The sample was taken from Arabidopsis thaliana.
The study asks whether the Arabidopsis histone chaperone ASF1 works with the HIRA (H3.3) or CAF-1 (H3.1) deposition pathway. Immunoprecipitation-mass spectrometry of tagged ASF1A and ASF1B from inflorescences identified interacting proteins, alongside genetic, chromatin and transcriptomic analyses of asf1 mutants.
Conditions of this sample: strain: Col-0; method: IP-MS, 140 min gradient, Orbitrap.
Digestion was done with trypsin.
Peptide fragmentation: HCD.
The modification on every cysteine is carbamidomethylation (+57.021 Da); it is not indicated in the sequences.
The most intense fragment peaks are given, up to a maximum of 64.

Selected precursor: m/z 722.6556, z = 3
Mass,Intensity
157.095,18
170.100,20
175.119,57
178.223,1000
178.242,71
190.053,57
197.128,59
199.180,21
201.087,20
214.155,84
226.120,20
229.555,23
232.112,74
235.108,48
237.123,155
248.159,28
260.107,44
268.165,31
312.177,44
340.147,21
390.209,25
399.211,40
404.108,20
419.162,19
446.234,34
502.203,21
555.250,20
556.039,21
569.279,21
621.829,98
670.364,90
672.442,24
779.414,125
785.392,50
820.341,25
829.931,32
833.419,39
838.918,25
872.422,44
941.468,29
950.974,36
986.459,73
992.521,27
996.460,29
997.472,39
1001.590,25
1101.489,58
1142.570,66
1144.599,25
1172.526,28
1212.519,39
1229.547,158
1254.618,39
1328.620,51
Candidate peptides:
* QIDFSSCVGADNSN[Deamidated]GTLSHR - near certain, 99%
PTMs: deamidation on N14
Calculated monoisotopic mass: 2164.9444 Da
Mass error: +0.3 ppm
Explained intensity: 25%
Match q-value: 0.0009
Residues the ladder does not order: Q1-C7, G15-L17
Peak assignments: 1229.547 = y(12), 670.364 = y(6), 214.155 = a(2), 986.459 = y(9), 1101.489 = y(10), 175.119 = y(1), 1328.620 = y(13), 785.392 = y(7), 312.177 = y(2), 872.422 = y(8), 399.211 = y(3), 1212.519 = y(12)-NH3, 1172.526 = y(11), 820.341 = b(7)-H2O, 340.147 = b(3)-NH3